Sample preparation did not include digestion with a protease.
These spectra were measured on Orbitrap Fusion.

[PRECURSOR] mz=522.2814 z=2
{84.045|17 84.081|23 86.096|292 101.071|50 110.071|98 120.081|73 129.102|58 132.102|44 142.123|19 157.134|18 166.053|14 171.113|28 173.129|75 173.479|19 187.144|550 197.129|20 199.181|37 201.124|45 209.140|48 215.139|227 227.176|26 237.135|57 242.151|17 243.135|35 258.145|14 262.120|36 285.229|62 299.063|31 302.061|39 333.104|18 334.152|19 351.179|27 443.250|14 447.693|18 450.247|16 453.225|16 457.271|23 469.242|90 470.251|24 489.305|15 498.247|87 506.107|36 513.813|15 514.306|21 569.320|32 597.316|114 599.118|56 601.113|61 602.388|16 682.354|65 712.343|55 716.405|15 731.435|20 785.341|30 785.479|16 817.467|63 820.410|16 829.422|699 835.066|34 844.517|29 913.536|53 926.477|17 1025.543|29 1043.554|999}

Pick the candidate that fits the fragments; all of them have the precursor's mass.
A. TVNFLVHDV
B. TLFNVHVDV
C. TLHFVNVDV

The answer is B, TLFNVHVDV.

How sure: firm, 99%
Fragment assignments: 86.096: imm L/I, 110.071: imm H, 120.081: imm F, 187.144: a2, 197.129: b2-18, 209.140: internal VH-28, 215.139: b2, 237.135: internal VH, 262.120: internal FN, 351.179: internal NVH, 450.247: internal NVHV, 469.242: y4, 498.247: internal FNVH, 682.354: y6, 829.422: y7, 926.477: b8, 1043.554: precursor
Probable second peptide in the scan: SLLELTKQI [z=2] - 132.102: y1, 201.124: b2, 443.250: b4, 489.305: y4, 602.388: y5, 731.435: y6, 785.479: b7, 844.517: y7, 913.536: b8